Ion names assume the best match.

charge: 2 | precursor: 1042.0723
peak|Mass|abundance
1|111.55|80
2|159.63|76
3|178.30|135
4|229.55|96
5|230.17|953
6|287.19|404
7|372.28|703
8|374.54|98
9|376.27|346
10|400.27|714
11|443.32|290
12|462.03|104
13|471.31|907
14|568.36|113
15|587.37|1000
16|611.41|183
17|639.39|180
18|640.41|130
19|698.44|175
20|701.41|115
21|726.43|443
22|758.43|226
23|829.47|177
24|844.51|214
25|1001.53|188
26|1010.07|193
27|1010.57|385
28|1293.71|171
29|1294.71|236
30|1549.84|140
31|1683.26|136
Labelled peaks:
- 230.17: intact tag
- 287.19: b1
- 372.28: a2
- 376.27: y1
- 400.27: b2
- 443.32: a3
- 471.31: b3
- 568.36: b4
- 587.37: y3
- 611.41: a5
- 639.39: b5
- 698.44: a6
- 701.41: y4
- 726.43: b6
- 758.43: y5
- 829.47: y6
- 1010.07: parent-CH4SO²⁺
- 1010.57: parent-CH4SO²⁺ isotope
ID: [TMT6plex]-GIAPASPM[Oxidation]LGNAGNPNK[TMT6plex]
Probability: 99%
Also possible: none in contention
Calculated mass: 2082.1298 Da
Precursor mass error: +0.1 ppm
Intensity explained: 81%
Precursor neutral mass: 2082.130 Da
Order taken from the database: P7-N11, P15-N16

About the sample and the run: The study covers Homo sapiens and Mus musculus. Enzymatic digestion was performed using trypsin. Peptide fragmentation: HCD.